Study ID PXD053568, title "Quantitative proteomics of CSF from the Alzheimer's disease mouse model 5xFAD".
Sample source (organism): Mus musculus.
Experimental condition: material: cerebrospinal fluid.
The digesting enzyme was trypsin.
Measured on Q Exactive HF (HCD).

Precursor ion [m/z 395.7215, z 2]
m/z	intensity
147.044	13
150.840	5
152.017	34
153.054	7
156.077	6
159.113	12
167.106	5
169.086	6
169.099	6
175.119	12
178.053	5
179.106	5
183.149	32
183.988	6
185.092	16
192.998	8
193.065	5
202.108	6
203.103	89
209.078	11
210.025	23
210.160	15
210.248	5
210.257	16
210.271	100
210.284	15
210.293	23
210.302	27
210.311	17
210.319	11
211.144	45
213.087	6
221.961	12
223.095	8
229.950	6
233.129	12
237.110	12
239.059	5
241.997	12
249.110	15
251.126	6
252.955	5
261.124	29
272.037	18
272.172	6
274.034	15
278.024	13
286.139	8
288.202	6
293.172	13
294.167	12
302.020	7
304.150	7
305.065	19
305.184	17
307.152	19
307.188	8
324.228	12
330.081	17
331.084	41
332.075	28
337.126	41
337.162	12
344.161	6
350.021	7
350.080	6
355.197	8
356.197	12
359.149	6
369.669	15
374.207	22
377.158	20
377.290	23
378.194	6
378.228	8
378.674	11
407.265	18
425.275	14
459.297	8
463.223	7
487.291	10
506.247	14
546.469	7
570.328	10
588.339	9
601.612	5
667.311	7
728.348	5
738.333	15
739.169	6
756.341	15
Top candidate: YPIITPS - 0.85
Elemental formula: C38H59N7O11
Error: +1.5 ppm
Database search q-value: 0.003
Source protein: Brevican core protein (Bcan, Q61361)
Residues: 312-318
Residues the ladder does not order: Y1-P2, P6-S7
Peak identities:
203.10  y(2)
261.12  b(2)
374.21  b(3)
185.09  y(2)-H2O
233.13  a(2)
356.20  b(3)-H2O
570.33  b(5)-H2O
487.29  b(4)
588.34  b(5)
459.30  a(4)
286.14  y(3)-H2O
304.15  y(3)